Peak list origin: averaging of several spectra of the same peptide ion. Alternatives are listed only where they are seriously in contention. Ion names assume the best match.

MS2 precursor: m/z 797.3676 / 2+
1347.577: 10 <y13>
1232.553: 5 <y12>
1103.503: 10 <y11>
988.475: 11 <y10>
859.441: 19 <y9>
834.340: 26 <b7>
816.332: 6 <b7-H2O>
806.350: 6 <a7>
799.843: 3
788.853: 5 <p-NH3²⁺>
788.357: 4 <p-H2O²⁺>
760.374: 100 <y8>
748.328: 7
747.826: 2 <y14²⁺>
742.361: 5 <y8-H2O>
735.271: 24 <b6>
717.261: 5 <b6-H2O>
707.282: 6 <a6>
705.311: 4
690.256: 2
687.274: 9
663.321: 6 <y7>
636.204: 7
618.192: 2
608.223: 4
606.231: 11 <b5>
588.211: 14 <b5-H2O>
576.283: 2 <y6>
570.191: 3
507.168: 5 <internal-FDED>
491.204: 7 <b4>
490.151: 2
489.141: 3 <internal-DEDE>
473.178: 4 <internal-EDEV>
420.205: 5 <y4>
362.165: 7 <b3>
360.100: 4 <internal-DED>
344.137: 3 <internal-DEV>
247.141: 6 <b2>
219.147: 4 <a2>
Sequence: VFDEDEVPSGVDASK - almost certain
Mods: none; Elemental formula: C68H104N16O28; Calculated mass: 1592.7206 Da; Order not fixed by the main ion series: G10-V11, D12-K15

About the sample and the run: The sample was prepared from Zea mays. MS2 fragmentation method: CID.